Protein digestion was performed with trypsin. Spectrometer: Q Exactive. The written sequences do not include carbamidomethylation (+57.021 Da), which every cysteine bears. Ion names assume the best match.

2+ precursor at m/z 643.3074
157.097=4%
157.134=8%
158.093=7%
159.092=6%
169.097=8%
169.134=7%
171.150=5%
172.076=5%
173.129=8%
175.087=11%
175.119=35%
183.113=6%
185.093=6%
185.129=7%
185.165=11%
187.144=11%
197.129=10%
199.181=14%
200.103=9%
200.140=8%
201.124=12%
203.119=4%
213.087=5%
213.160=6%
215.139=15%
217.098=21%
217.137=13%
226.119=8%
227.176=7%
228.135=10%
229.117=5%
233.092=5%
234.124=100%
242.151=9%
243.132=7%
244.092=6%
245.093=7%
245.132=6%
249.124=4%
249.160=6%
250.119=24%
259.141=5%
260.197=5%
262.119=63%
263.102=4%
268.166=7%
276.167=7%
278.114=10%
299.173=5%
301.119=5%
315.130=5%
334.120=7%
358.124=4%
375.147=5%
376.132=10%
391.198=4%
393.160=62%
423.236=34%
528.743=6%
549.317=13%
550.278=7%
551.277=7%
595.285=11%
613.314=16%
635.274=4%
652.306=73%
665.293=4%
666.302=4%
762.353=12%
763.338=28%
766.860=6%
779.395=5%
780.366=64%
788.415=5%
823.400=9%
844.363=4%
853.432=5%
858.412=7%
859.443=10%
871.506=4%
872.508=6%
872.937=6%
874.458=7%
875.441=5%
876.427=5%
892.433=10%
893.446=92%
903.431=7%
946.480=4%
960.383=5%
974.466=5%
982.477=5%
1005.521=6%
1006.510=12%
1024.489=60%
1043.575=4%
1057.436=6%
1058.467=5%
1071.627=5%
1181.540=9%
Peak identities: 175.119 y1 +R | 276.167 y2 +T | 423.236 y3 +F | 595.285 y5 +GD | 652.306 y6 +G | 780.366 y7 +Q | 893.446 y8 +L | 1024.489 y9 +M | 262.119 b2 +NF | 393.160 b3 +M | 158.093 y1-NH3 | 259.141 y2-NH3 | 635.274 y6-NH3 | 762.353 y7-H2O | 763.338 y7-NH3 | 875.441 y8-H2O | 876.427 y8-NH3 | 245.093 b2-NH3 | 375.147 b3-H2O | 376.132 b3-NH3 | 234.124 a2 | 217.137 int. ML-CO | 242.151 int. LQ | 245.132 int. ML | 249.124 int. FT | 263.102 int. DF | 299.173 int. LQG
Shortlist:
1. NFMLQGGDFTR (tentative, 50%)
2. NFMIQGGDFTR (tentative, 50%)
I/L variants: identical fragment masses.